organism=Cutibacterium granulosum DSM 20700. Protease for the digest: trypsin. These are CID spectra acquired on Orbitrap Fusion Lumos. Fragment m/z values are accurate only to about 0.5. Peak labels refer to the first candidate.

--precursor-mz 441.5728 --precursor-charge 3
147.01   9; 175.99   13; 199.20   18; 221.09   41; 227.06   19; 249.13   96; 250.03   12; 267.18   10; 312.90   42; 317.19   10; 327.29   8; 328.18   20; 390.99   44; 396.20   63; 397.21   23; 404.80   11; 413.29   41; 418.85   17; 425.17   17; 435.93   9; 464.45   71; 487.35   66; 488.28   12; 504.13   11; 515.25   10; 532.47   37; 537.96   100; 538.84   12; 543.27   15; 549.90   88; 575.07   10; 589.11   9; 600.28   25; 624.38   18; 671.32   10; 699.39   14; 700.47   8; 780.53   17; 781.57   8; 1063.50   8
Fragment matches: 147.01 (y1 +K), 317.19 (y3 +GL), 487.35 (y5 +GI), 624.38 (y6 +H), 312.90 (y6²⁺), 780.53 (y8 +GV), 390.99 (y8²⁺), 464.45 (y9²⁺ +F), 537.96 (y10²⁺ +F), 404.80 (y11³⁺ +H), 249.13 (b2 +[-17.0265]-QH), 396.20 (b3 +F), 543.27 (b4 +F), 600.28 (b5 +G), 699.39 (b6 +V), 418.85 (b7²⁺ +H), 504.13 (b9²⁺ +GI), 1063.50 (b10 +G), 532.47 (b10²⁺), 589.11 (b11²⁺ +L), 413.29 (y4-NH3), 221.09 (a2), 515.25 (a4), 435.93 (parent-H2O³⁺), 397.21 (b3 iso1), 488.28 (y5 iso1), 700.47 (b6 iso1), 781.57 (y8 iso1)
Interpretation: [-17.0265]-QHFFGVHGIGLK (very high, 99%)
Modified residues: cyclisation to pyroglutamate on the N-terminus | Mass error: +2.6 ppm | Share of listed intensity explained: 78% | Bond coverage: 10 of 11 | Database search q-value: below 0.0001 | Order not fixed by the main ion series: G8-I9